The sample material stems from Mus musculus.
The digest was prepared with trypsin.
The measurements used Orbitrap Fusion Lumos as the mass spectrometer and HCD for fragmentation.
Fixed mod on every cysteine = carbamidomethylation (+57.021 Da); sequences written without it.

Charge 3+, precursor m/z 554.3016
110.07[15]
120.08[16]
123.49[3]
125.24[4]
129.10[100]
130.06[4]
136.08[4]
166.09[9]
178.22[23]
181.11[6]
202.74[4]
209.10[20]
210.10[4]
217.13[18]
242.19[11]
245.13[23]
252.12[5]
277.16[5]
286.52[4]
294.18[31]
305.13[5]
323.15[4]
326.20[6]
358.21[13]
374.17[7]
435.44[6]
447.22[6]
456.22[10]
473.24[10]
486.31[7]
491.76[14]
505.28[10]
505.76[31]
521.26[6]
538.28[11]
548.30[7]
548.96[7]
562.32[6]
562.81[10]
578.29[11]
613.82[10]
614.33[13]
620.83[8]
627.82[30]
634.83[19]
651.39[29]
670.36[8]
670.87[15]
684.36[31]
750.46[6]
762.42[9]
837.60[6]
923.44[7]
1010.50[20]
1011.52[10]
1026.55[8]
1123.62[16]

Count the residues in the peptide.
Residue count: 14.

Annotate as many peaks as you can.
166.09,y(1)+ +F
294.18,y(2)+ +K
651.39,y(5)+ +PFL
326.20,y(5)++
750.46,y(6)+ +V
1026.55,y(8)+ +FE
1123.62,y(9)+ +P
562.32,y(9)++
762.42,y(13)++
209.10,b(2)+ +HA
538.28,b(5)+ +NSK
456.22,b(8)++ +PFE
1010.50,b(9)+ +V
505.76,b(9)++
627.82,b(11)++ +PF
684.36,b(12)++ +L
277.16,y(2)-NH3+
505.28,y(8)-NH3++
305.13,b(3)-H2O+
447.22,b(8)-H2O++
181.11,a(2)+
548.30,prec-H2O+++
217.13,int. PF-CO
242.19,int. LK
245.13,int. PF
358.21,int. PFL
374.17,int. PFE
473.24,int. PFEV
486.31,int. PFLK
110.07,imm(H)
120.08,imm(F)

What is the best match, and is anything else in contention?
HANSKPFEVPFLKF
Probability: 99%

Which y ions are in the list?
y1, y2, y5, y6, y8, y9 and y13.

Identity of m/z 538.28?
Assignment for m/z 538.28: b(5)+, i.e. the first 5 residues (HANSK), charge 1+.